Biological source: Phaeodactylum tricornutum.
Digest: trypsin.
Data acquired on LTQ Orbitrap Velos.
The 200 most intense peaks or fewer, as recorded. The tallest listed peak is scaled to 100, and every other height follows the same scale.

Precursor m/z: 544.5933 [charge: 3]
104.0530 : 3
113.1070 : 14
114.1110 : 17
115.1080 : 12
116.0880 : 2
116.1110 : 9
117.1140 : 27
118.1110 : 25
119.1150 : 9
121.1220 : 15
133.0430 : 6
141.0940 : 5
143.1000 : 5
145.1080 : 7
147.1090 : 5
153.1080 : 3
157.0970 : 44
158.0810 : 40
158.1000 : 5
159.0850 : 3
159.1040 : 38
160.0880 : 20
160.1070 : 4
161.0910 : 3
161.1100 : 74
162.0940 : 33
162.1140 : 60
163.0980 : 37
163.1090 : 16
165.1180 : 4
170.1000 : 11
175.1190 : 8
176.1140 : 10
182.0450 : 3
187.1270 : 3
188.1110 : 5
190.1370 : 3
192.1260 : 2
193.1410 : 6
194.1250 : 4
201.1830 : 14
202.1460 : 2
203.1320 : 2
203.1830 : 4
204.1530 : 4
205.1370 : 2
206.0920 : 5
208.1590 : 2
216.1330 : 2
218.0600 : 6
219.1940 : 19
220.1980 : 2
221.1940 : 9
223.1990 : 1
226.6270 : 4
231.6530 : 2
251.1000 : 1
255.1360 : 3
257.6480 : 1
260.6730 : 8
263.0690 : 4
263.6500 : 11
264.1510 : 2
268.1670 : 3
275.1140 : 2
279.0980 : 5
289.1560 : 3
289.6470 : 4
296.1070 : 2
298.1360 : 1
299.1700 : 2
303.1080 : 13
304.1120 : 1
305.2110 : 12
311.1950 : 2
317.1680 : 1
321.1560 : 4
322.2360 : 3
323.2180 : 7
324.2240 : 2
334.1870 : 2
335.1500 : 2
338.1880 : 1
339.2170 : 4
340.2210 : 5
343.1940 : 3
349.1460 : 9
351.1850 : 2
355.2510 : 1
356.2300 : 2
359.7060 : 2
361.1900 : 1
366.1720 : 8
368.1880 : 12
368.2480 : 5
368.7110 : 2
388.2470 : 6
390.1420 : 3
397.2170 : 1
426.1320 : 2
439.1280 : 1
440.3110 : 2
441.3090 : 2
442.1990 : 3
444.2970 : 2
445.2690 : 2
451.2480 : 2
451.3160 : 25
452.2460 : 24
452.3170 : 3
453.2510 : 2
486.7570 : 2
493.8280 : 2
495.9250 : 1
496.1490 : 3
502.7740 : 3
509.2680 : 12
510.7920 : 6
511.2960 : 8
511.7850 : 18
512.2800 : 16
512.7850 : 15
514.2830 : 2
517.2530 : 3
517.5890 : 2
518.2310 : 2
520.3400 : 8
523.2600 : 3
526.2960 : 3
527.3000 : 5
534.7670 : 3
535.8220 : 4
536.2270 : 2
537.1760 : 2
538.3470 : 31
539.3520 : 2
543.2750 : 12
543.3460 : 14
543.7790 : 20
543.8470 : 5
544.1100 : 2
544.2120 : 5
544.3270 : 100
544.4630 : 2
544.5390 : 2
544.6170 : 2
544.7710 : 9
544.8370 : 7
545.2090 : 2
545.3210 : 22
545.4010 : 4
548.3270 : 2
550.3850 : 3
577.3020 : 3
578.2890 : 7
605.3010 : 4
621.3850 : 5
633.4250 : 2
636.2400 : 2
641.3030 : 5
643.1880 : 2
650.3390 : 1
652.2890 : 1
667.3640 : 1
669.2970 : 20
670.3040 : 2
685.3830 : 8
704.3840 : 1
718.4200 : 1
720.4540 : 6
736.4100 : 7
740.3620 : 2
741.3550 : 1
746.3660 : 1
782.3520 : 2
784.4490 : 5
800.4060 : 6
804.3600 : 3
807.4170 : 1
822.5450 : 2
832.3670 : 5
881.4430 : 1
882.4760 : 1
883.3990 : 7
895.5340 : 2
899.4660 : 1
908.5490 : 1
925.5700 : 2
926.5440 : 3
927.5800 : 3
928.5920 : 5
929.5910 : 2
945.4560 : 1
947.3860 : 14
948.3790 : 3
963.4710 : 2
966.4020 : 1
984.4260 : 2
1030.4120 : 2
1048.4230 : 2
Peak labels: y1 +K[iTRAQ8plex] 451.3160, y2 +S 538.3470, y3 +M[Oxidation] 685.3830, y3^2 343.1940, y4 +D 800.4060, y5 +Y 963.4710, b1 +[iTRAQ8plex]-M[Oxidation] 452.2460, b2 +G 509.2680, b3 +C[Carbamidomethyl] 669.2970, b4 +Y 832.3670, b5 +D 947.3860, y2-18 520.3400, y2-18^2 260.6730, y3-64 621.3850, y3-64^2 311.1950, y3-18^2 334.1870, y4-64 736.4100, y5-18 945.4560, b2-64 445.2690, b3-64 605.3010, a3 641.3030, a4 804.3600, precursor-64^3 523.2600, imm(M) 104.0530, imm(C(cam)) 133.0430, whole tag 305.2110, reporter ion 113.1070, reporter ion 114.1110, reporter ion 115.1080, reporter ion 116.1110, reporter ion 117.1140, reporter ion 118.1110, reporter ion 119.1150, reporter ion 121.1220, y1 iso1 452.3170, b1 iso1 453.2510, y2 iso1 539.3520, b3 iso1 670.3040
Match: [iTRAQ8plex]-M[Oxidation]GC[Carbamidomethyl]YDM[Oxidation]SK[iTRAQ8plex]
Certainty: 99%
Mods: an iTRAQ 8-plex tag on the N-terminus, oxidation on M1, carbamidomethylation on C3, oxidation on M6 and an iTRAQ 8-plex tag on K8 | Formula: C53[13C]14H110N16[15N]2O22S3 | Theoretical neutral mass: 1630.7615 Da | Error: -2.1 ppm | Backbone bonds with an ion: 7 of 7